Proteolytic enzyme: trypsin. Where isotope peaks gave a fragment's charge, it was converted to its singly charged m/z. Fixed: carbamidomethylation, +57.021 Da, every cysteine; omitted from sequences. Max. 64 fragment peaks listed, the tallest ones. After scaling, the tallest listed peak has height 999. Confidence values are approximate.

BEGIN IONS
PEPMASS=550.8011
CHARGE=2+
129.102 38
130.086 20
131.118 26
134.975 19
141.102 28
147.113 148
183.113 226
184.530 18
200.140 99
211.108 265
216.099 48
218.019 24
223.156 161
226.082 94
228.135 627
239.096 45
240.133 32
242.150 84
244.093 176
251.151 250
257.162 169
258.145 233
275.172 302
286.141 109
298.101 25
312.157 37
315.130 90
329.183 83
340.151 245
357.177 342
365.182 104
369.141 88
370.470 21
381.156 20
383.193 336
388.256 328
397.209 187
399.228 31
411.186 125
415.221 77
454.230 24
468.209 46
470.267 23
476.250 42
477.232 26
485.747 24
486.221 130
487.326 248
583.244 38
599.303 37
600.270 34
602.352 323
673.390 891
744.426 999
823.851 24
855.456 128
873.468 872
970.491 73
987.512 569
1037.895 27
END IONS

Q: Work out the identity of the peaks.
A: {"y1-H2O": 129.102, "y1-NH3": 130.086, "y1": 147.113, "a2": 200.140, "b2-NH3": 211.108, "int. NE-CO": 216.099, "int. NE-H2O": 226.082, "b2": 228.135, "int. IQ": 242.150, "int. NE": 244.093, "y2-H2O": 257.162, "y2-NH3": 258.145, "y2": 275.172, "int. ADV": 286.141, "int. NEA": 315.130, "a3": 329.183, "b3-NH3": 340.151, "b3": 357.177, "y3": 388.256, "b4-NH3": 411.186, "y9-NH3²⁺": 485.747, "y4": 487.326, "y5": 602.352, "y6": 673.390, "y7": 744.426, "y8-H2O": 855.456, "y8": 873.468, "y9-NH3": 970.491, "y9": 987.512}

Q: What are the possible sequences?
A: LNEAADVIQK - 0.99